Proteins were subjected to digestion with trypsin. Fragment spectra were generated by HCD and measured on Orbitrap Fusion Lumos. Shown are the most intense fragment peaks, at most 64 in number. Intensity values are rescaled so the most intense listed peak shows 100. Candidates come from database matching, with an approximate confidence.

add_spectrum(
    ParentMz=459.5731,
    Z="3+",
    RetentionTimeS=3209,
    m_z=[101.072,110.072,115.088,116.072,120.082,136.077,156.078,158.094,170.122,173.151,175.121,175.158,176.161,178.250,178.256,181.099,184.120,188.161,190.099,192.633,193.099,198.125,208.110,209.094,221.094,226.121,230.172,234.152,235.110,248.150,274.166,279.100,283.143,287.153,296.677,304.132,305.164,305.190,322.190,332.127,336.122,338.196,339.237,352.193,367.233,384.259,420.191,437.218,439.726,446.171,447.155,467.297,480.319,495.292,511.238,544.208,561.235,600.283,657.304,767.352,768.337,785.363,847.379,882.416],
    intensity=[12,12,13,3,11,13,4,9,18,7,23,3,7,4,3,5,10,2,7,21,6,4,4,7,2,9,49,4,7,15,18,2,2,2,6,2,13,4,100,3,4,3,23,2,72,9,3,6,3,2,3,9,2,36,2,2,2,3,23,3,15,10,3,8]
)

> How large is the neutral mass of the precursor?
It comes to 1375.697 Da, via (m/z − 1.00728) × 3.

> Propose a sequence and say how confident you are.
[TMT6plex]-HQPQGYDFR - 99%

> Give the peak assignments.
  175.121 y1+ +R
  322.190 y2+ +F
  437.218 y3+ +D
  600.283 y4+ +Y
  657.304 y5+ +G
  785.363 y6+ +Q
  882.416 y7+ +P
  367.233 b1+ +[TMT6plex]-H
  184.120 b1++
  495.292 b2+ +Q
  248.150 b2++
  296.677 b3++ +P
  158.094 y1-NH3+
  305.164 y2-NH3+
  420.191 y3-NH3+
  767.352 y6-H2O+
  768.337 y6-NH3+
  352.193 b4-NH3++
  339.237 a1+
  467.297 a2+
  193.099 GY-CO internal
  198.125 QP-CO internal
  221.094 GY internal
  226.121 QP internal
  279.100 YD internal
  283.143 PQG internal
  336.122 GYD internal
  561.235 PQGYD internal
  101.072 Q immonium
  110.072 H immonium
  120.082 F immonium
  136.077 Y immonium
  230.172 tag ion

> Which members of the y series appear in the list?
y1, y2, y3, y4, y5, y6 and y7.

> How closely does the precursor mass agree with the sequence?
Taking 459.5685 as the calculated m/z, the error equals +10.1 ppm.

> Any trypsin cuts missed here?
None were missed.